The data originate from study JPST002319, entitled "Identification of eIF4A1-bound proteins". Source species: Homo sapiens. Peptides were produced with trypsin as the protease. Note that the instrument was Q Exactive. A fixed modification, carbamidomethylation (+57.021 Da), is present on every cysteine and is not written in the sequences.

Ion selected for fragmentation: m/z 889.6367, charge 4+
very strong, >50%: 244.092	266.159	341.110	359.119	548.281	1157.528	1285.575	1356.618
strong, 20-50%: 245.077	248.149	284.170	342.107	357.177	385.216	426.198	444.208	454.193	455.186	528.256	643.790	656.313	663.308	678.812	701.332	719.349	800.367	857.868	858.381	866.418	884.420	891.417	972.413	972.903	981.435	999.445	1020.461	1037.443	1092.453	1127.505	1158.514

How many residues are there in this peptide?
It contains 30 residues.

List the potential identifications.
EDNLK[Label:13C(6)15N(2)]EFDQLDQENDDGWAGAHEEVDYTEK[Label:13C(6)15N(2)] (confidence 0.99)

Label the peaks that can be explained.
341.110 [b3-H2O+] | 548.281 [y4+] | 244.092 [internal DQ] | 1285.575 [y11+] | 359.119 [b3+] | 1356.618 [y12+] | 266.159 [y2-H2O+] | 1157.528 [y9+] | 1020.461 [y8+] | 385.216 [y3+] | 678.812 [y12++] | 284.170 [y2+] | 719.349 [b6-H2O+] | 1092.453 [y19-NH3++] | 663.308 [y5+] | 1127.505 [b9+] | 528.256 [internal K[Label:13C(6)15N(2)]EFD] | 999.445 [b8+] | 454.193 [b4-H2O+] | 866.418 [b7-H2O+] | 884.420 [b7+] | 800.367 [y14++] | 891.417 [y7+] | 972.413 [y17++] | 981.435 [b8-H2O+] | 857.868 [y15++] | 357.177 [internal DQL] | 245.077 [b2+]

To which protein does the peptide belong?
Protein PRRC2A (PRRC2A, P48634), residues 309 to 338.

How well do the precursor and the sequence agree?
-0.8 ppm, based on a calculated m/z of 889.6374.